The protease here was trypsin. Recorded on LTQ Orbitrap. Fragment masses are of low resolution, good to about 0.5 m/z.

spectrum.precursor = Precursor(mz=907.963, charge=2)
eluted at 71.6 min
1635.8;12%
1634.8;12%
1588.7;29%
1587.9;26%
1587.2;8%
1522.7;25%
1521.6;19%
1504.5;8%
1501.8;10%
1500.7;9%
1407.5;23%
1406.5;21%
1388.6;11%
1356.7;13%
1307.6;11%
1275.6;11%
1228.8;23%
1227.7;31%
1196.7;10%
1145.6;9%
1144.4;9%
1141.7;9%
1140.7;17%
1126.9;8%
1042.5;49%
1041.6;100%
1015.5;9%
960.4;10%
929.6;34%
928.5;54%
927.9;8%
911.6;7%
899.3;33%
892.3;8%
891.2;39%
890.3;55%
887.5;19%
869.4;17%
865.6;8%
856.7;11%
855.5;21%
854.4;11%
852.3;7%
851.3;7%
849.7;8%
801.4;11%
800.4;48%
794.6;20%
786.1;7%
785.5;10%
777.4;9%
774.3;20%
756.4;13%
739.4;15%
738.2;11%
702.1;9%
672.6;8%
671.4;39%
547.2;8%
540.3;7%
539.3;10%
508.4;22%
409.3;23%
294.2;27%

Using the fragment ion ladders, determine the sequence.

Given a precursor m/z of 907.963 and a charge of 2+, the neutral mass equals 1813.911 Da.

The y-ion series, read from the C-terminus, with a start of 19.018 (water plus a proton):
y2 294.2: +275.2 = a gap that fits C(+57.02) + D, or F + K/Q, or K/Q + M(+15.99) (order open)
y3 409.3: +115.1 = D
y4 508.4: +99.1 = V
y5 671.4: +163.0 = Y
y6 800.4: +129.0 = E
y7 928.5: +128.1 = K/Q
y8 1041.6: +113.1 = L/I
y9 1140.7: +99.1 = V
y10 1227.7: +87.0 = S
y11 1356.7: +129.0 = E
y13 1500.7: +144.0 = a gap that fits G + S (order open)
y14 1587.9: +87.2 = S
Step from the final y ion to the whole peptide (MH+): 227.0 = a gap that fits A + R, or K/Q + V, or L/I + N (order open)

b fragments, read from the N-terminus, starting with one proton (1.007):
b(n) 774.3: +773.3 = residues not identified by this step
b(n) 887.5: +113.2 = L/I
b(n) 1015.5: +128.0 = K/Q
b(n) 1144.4: +128.9 = E
b(n) 1307.6: +163.2 = Y
b(n) 1406.5: +98.9 = V
b(n) 1521.6: +115.1 = D
b(n) 1634.8: +113.2 = L/I
Last b ion to whole peptide (MH+, less water): 162.1 = residues not identified by this step

These steps get as far as <227.0>S<144.0>ESVL(K/Q)EYVDL<162.1>, leaving the gaps open. L stands for leucine or isoleucine, which have the same mass.

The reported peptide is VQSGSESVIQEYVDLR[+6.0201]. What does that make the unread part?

VQ weighs 227.127, for the gap of 227.0.
GS weighs 144.053, for the gap of 144.0.
R[+6.0201] weighs 162.121, for the gap of 162.1.
Its calculated mass is 1813.915 Da, and the precursor gives 1813.911.

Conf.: confident
Assignments:
294.2  y2
409.3  y3
508.4  y4
671.4  y5
800.4  y6
928.5  y7
1041.6  y8
1140.7  y9
1227.7  y10
1356.7  y11
1500.7  y13
1587.9  y14
794.6  y14(2+)
774.3  b8
887.5  b9
1015.5  b10
1144.4  b11
1307.6  b12
1406.5  b13
1521.6  b14
1634.8  b15
911.6  y7-NH3
756.4  b8-H2O
869.4  b9-H2O
1388.6  b13-H2O
899.3  parent-H2O(2+)
672.6  y5 isotope
801.4  y6 isotope
929.6  y7 isotope
1042.5  y8 isotope
1141.7  y9 isotope
1145.6  b11 isotope
1228.8  y10 isotope
1407.5  b13 isotope
1501.8  y13 isotope
1635.8  b15 isotope